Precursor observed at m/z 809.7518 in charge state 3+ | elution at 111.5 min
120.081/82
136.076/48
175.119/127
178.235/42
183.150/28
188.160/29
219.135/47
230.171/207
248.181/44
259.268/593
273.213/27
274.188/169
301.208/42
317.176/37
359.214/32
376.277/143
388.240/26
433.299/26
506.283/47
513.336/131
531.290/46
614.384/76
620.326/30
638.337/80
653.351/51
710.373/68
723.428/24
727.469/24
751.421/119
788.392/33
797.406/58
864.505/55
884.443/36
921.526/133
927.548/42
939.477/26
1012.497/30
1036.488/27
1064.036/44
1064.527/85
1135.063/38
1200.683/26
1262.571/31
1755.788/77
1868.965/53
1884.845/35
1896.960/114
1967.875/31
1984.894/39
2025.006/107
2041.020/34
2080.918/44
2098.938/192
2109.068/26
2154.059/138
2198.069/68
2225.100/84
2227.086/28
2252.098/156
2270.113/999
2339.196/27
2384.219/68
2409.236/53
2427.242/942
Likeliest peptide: no reliable match
Measured neutral mass: 2426.234 Da

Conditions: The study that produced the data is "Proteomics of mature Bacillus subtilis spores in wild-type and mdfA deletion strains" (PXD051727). The sample is from Bacillus subtilis PY79. The sample: strain: PY79; material: mature spores; extract: high pH reversed-phase peptide fraction; fraction: 6. Proteins were subjected to digestion with trypsin. Instrument of acquisition: Orbitrap Fusion.